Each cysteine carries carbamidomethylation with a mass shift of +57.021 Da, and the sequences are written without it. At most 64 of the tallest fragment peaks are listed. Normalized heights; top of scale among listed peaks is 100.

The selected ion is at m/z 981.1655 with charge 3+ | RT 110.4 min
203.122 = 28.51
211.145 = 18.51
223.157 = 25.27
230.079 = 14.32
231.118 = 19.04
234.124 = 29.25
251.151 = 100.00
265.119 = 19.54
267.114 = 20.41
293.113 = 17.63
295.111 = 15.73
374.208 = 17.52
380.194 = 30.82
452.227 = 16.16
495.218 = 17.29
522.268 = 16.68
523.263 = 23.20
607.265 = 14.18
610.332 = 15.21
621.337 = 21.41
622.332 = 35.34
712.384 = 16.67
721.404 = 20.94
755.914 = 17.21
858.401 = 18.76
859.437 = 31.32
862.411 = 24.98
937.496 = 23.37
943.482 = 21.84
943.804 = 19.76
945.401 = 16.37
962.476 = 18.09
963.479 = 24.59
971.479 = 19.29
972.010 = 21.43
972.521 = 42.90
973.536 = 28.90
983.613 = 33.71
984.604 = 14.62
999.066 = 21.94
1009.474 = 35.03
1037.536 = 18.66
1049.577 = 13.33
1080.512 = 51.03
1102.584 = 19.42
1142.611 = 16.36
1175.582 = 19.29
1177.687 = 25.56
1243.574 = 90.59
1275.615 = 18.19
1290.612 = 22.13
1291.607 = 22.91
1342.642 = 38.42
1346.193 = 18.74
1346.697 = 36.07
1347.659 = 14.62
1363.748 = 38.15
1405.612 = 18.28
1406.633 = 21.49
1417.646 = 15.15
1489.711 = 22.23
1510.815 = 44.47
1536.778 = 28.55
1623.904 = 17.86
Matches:
1. LHEDYADTPLYIFGEGHGAQIALALAR 90%
Modifications: none
Elemental formula: C134H201N35O40
Monoisotopic mass: 2940.4770 Da
Bond coverage: 12 of 26
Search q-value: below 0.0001
Observed mass: 2940.475 Da
Order taken from the database: A6-D7, P9-Y11, G14-E15, G16-H17, G18-R27
Fragment ions:
223.157,a2
251.151,b2
374.208,int(PLY)
380.194,b3
495.218,b4
755.914,y15++
943.482,y26+++
945.401,b8
983.613,y10
999.066,y19++
1049.577,y20++
1142.611,y22++
1177.687,y12
1346.193,y25++
1346.697,y25++ isotope
1363.748,y14
1510.815,y15
1623.904,y16

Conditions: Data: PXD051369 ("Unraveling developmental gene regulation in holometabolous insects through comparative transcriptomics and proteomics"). The sample material stems from Bombyx mori. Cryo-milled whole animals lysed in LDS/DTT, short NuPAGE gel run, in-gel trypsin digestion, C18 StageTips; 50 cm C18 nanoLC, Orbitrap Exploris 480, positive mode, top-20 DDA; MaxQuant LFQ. Experimental condition: material: whole animal; time: pupa, day 3 post-pupation; stage: pupa. Digestion protease: trypsin. Fragmentation by HCD; spectra measured on Orbitrap Exploris 480.